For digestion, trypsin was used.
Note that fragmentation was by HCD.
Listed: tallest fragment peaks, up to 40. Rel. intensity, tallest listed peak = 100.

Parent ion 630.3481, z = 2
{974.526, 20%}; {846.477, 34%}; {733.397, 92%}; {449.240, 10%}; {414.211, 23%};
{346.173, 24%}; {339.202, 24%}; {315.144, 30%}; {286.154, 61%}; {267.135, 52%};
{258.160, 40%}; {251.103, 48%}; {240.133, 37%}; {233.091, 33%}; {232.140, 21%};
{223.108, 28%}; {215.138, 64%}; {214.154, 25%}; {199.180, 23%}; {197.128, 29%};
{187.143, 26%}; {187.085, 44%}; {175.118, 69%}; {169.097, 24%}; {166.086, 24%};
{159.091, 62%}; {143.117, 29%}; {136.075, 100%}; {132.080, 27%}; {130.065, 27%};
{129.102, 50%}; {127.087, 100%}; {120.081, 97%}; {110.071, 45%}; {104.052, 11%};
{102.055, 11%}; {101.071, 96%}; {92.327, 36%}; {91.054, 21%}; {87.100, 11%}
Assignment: VWQLPAAVYGR (0.99)
Theoretical neutral mass: 1258.6822 Da
Matched intensity: 41%
Bonds covered: 5 of 10
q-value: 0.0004
Ion assignments:
101.071: imm. Q
136.075: imm. Y
159.091: imm. W
175.118: y1
232.140: y2
240.133: int PAA
258.160: a2
286.154: b2
339.202: int QLP
414.211: b3
733.397: y7
846.477: y8